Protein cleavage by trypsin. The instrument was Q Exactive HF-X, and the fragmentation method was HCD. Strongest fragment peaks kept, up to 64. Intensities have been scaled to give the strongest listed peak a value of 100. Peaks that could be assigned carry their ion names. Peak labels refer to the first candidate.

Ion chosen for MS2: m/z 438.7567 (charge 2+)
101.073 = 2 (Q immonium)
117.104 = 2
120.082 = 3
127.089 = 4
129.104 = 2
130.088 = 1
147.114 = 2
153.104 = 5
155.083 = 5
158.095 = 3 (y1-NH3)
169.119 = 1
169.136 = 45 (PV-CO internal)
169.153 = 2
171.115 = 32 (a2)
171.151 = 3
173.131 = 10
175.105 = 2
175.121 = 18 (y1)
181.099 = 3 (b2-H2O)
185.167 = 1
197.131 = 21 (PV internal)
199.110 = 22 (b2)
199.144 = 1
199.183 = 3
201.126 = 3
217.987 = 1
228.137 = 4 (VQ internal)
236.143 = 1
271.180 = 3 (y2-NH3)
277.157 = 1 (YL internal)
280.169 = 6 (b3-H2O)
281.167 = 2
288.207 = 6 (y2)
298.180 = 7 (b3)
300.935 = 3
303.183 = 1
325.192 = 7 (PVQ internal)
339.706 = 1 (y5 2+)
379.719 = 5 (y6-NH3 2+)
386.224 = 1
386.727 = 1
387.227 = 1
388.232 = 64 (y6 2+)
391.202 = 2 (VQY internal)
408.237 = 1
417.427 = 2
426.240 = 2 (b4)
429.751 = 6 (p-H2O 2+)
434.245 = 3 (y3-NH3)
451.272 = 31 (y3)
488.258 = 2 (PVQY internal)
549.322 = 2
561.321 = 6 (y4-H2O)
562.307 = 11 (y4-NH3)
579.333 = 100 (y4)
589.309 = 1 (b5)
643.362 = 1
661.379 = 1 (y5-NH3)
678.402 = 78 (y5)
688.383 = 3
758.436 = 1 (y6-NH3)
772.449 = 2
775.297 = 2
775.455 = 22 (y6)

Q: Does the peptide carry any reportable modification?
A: No, none to report.

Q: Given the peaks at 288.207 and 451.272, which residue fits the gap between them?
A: Delta = 163.065; match: tyrosine (Y) (residue mass 163.063).

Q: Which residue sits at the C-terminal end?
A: Residue: arginine (R).

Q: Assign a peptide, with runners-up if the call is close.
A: TPVQYLR, probability 0.99

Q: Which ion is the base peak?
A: The annotation at m/z 579.333 is y4, which stands for the last 4 residues (QYLR), charge 1+.